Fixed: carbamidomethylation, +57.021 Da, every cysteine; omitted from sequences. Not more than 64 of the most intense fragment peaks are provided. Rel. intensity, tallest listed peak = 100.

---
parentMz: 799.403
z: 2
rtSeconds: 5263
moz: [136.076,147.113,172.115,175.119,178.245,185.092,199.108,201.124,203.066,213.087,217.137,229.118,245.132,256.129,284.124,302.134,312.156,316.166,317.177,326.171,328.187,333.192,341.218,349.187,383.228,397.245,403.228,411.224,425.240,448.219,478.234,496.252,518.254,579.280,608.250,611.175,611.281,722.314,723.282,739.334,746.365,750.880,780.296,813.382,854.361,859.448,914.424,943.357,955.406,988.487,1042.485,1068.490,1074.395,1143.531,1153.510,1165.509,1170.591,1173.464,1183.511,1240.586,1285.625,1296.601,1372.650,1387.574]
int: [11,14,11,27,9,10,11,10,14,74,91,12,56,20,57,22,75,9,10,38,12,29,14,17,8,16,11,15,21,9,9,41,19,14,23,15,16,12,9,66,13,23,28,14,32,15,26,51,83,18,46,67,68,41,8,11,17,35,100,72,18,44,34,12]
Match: MILPTGATSFTEAMK
Probability: 99%
Share of listed intensity explained: 27%
Cleavages seen: 10 of 14
Cleavage: one end was not made by the enzyme
Order taken from the database: M1-I2, G6-A7, S9-F10, A13-M14
Annotated peaks: 147.11 (y1 +K), 349.19 (y3 +AM), 478.23 (y4 +E), 579.28 (y5 +T), 813.38 (y7 +SF), 914.42 (y8 +T), 1042.49 (y10 +GA), 1143.53 (y11 +T), 1240.59 (y12 +P), 245.13 (b2 +MI), 217.14 (a2), 256.13 (internal PTG), 284.12 (internal TEA-18), 302.13 (internal TEA)

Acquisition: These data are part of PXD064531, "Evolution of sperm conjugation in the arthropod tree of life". Experimental condition: organism: Cuerna striata; material: spermatostyles (pooled from several males); extract: SDS-PAGE gel slice, in-gel tryptic digest; fraction: gel slice 2. Digestion: trypsin. Spectra were acquired on Orbitrap Fusion Lumos.